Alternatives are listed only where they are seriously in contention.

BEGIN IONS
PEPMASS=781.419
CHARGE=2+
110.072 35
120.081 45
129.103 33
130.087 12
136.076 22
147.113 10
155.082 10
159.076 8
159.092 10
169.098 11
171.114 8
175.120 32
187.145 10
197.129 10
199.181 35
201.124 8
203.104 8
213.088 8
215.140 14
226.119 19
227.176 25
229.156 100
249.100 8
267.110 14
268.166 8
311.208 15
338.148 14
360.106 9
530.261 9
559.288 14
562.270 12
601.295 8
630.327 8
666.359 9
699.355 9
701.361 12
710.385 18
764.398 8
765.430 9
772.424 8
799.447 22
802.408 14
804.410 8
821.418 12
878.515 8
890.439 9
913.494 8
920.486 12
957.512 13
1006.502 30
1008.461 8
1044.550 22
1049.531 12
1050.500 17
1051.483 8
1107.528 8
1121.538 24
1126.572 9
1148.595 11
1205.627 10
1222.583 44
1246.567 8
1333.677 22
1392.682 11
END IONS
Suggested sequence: FSGLLSSAPSVVGNAR [high]
Mods: none; Molecular formula: C68H112N20O22; Calculated monoisotopic mass: 1560.8260 Da; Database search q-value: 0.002; Order taken from the database: F1-L5, S7-A8, P9-A15
Ions assigned: 175.120: y1+ | 799.447: y8+ | 957.512: y10+ | 1044.550: y11+ | 772.424: precursor-H2O++ | 120.081: Imm-F

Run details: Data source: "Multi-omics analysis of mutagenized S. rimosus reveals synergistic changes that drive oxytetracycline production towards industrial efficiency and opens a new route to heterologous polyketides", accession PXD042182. Source organism: Streptomyces rimosus subsp. rimosus. The sample: material: cells. The peptides come from proteins digested with trypsin. These spectra were measured on Q Exactive HF. Processing: isotope clusters collapsed and converted to charge 1; other peaks left as measured.